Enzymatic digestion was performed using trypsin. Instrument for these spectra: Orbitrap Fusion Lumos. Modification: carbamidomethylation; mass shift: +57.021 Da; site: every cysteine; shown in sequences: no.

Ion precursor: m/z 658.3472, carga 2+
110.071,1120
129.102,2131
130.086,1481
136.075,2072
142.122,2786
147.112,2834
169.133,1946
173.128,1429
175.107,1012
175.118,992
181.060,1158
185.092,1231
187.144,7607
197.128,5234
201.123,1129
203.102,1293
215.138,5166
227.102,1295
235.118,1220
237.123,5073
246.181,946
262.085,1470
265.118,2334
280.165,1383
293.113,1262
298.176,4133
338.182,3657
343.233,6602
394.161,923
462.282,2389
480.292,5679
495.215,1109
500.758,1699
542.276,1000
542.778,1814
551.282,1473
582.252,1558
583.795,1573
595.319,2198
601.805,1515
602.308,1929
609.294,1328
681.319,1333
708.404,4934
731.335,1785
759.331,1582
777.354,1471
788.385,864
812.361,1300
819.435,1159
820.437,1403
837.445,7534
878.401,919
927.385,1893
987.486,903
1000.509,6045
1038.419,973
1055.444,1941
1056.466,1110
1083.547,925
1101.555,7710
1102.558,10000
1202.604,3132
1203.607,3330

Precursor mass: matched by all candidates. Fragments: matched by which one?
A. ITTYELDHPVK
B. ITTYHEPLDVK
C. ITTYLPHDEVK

ITTYELDHPVK, listed as A. Match counts for b and y ions: 14 for A, 10 for B and 10 for C.

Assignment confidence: 99%
Ion assignments:
147.112	y1
246.181	y2
343.233	y3
480.292	y4
595.319	y5
708.404	y6
837.445	y7
1000.509	y8
500.758	y8++
1101.555	y9
551.282	y9++
1202.604	y10
601.805	y10++
215.138	b2
129.102	y1-H2O
130.086	y1-NH3
462.282	y4-H2O
819.435	y7-H2O
1083.547	y9-H2O
542.276	y9-H2O++
197.128	b2-H2O
298.176	b3-H2O
187.144	a2
175.107	TT-CO internal
185.092	TT-H2O internal
203.102	TT internal
235.118	HP internal
237.123	TY-CO internal
265.118	TY internal
293.113	YE internal
394.161	TYE internal
110.071	imm H
136.075	imm Y
602.308	y10++ isotope
1102.558	y9 isotope
1203.607	y10 isotope
Apparently also in the isolation window: NM[+15.9949]QDMVEDYR [z=2] - y1 175.118, b2 262.085, y2 338.182, y4 582.252, y5 681.319, y6 812.361, y7 927.385, y8 1055.444